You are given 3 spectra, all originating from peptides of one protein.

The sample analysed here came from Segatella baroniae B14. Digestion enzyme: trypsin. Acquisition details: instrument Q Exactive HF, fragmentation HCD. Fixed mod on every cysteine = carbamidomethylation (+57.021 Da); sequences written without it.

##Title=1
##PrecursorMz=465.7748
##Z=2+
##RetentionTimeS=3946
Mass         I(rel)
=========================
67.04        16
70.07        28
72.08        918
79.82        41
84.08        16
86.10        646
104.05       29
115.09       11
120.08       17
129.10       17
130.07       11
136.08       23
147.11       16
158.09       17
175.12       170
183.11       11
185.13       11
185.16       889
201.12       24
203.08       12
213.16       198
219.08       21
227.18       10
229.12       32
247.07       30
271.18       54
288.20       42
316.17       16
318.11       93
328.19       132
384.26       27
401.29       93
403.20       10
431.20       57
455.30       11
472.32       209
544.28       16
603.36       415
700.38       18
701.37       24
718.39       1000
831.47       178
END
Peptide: VLDMALLR [confident]
What each peak is: 175.12 (y1+ +R), 288.20 (y2+ +L), 401.29 (y3+ +L), 472.32 (y4+ +A), 603.36 (y5+ +M), 718.39 (y6+ +D), 831.47 (y7+ +L), 213.16 (b2+ +VL), 328.19 (b3+ +D), 158.09 (y1-NH3+), 271.18 (y2-NH3+), 384.26 (y3-NH3+), 455.30 (y4-NH3+), 700.38 (y6-H2O+), 701.37 (y6-NH3+), 185.16 (a2+), 185.13 (int. AL), 201.12 (int. LD-CO), 203.08 (int. MA), 219.08 (int. DM-CO), 227.18 (int. LL), 229.12 (int. LD), 247.07 (int. DM), 316.17 (int. MAL), 318.11 (int. DMA), 431.20 (int. LDMA), 72.08 (immonium V), 86.10 (immonium L/I), 104.05 (immonium M)

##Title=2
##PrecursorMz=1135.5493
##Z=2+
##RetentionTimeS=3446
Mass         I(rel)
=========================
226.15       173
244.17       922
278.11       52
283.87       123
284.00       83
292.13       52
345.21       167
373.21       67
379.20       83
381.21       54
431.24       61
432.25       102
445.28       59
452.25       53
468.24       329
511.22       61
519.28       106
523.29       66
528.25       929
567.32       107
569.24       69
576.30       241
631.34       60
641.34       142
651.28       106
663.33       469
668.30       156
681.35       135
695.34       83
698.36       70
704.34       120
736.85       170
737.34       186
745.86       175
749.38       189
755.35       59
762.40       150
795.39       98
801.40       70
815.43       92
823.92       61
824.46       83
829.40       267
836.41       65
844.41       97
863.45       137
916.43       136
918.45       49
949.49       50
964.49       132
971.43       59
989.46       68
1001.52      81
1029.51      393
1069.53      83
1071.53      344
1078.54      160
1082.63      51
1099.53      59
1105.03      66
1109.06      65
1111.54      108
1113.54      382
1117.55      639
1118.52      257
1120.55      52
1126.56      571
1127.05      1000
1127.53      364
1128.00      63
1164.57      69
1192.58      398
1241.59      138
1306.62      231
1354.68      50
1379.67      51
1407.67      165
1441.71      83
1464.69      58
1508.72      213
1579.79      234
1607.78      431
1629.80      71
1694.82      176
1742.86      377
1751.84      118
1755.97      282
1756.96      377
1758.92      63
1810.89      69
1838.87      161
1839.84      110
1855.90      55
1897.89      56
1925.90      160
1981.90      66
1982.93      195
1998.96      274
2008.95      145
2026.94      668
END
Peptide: RANADLGMSLYNTTVSGSSTPK [probable]
What each peak is: 244.17 (y2+ +PK), 345.21 (y3+ +T), 432.25 (y4+ +S), 519.28 (y5+ +S), 576.30 (y6+ +G), 663.33 (y7+ +S), 762.40 (y8+ +V), 863.45 (y9+ +T), 964.49 (y10+ +T), 1078.54 (y11+ +N), 1354.68 (y13+ +LY), 1441.71 (y14+ +S), 1742.86 (y17+ +LGM), 528.25 (b5+), 641.34 (b6+ +L), 698.36 (b7+ +G), 829.40 (b8+ +M), 916.43 (b9+ +S), 1029.51 (b10+ +L), 1192.58 (b11+ +Y), 1306.62 (b12+ +N), 1407.67 (b13+ +T), 704.34 (b13++), 1508.72 (b14+ +T), 1607.78 (b15+ +V), 1694.82 (b16+ +S), 1751.84 (b17+ +G), 1838.87 (b18+ +S), 1925.90 (b19+ +S), 2026.94 (b20+ +T), 226.15 (y2-H2O+), 511.22 (b5-NH3+), 695.34 (b13-H2O++), 745.86 (b14-H2O++), 795.39 (b15-H2O++), 2008.95 (b20-H2O+), 801.40 (a8+), 1001.52 (a10+), 1379.67 (a13+), 1579.79 (a15+), 1998.96 (a20+), 1126.56 (p-H2O++), 1127.05 (p-NH3++), 278.11 (int. YN)

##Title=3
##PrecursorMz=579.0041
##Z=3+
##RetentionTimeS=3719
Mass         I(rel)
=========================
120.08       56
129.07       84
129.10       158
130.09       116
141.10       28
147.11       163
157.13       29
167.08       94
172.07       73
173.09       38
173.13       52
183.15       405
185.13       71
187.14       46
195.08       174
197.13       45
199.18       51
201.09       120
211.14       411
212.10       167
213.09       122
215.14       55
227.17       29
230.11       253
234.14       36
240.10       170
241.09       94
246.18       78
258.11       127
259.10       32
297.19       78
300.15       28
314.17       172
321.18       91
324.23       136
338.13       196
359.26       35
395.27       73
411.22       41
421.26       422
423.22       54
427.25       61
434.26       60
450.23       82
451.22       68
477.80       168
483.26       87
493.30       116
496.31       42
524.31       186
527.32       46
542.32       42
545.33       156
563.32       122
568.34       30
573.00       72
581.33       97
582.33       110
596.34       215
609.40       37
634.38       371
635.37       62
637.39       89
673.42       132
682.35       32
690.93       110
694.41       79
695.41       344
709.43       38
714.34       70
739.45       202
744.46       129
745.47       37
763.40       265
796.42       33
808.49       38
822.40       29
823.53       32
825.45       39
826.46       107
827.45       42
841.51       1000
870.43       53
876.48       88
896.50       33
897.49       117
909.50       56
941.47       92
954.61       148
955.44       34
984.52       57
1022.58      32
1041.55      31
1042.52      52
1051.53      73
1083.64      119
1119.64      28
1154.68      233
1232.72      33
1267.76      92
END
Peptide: QEPLIAELPAKGEIVK [confident]
What each peak is: 147.11 (y1+ +K), 246.18 (y2+ +V), 359.26 (y3+ +I), 545.33 (y5+ +GE), 673.42 (y6+ +K), 744.46 (y7+ +A), 841.51 (y8+ +P), 421.26 (y8++), 477.80 (y9++ +L), 1083.64 (y10+ +E), 542.32 (y10++), 1154.68 (y11+ +A), 1267.76 (y12+ +I), 634.38 (y12++), 690.93 (y13++ +L), 739.45 (y14++ +P), 493.30 (y14+++), 258.11 (b2+ +QE), 581.33 (b5+ +PLI), 129.10 (y1-H2O+), 130.09 (y1-NH3+), 527.32 (y5-H2O+), 240.10 (b2-H2O+), 338.13 (b3-NH3+), 450.23 (b4-H2O+), 451.22 (b4-NH3+), 563.32 (b5-H2O+), 763.40 (b7-H2O+), 876.48 (b8-H2O+), 230.11 (a2+), 573.00 (p-H2O+++), 157.13 (int. IA-CO), 173.09 (int. AE-CO), 183.15 (int. PL-CO), 185.13 (int. IA), 199.18 (int. LI-CO), 201.09 (int. AE), 211.14 (int. PL), 227.17 (int. LI), 297.19 (int. PAK), 300.15 (int. GEI), 314.17 (int. IAE), 324.23 (int. PLI), 395.27 (int. PLIA), 411.22 (int. AELP), 427.25 (int. LIAE), 483.26 (int. PAKGE), 524.31 (int. PLIAE), 596.34 (int. PAKGEI), 637.39 (int. PLIAEL)
Probably co-isolated: ITAGVGFTFDK (2+), giving 215.14 (b2+), 714.34 (y6+), 870.43 (y8+), 941.47 (y9+), 1042.52 (y10+)

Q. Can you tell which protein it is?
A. Peptidase, M16 family (PBR_1208, D8DZ96).

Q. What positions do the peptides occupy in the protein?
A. QEPLIAELPAKGEIVK (504-519), RANADLGMSLYNTTVSGSSTPK (600-621), VLDMALLR (797-804).

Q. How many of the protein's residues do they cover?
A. The sequence coverage is 46 of 942 residues, equal to 5%.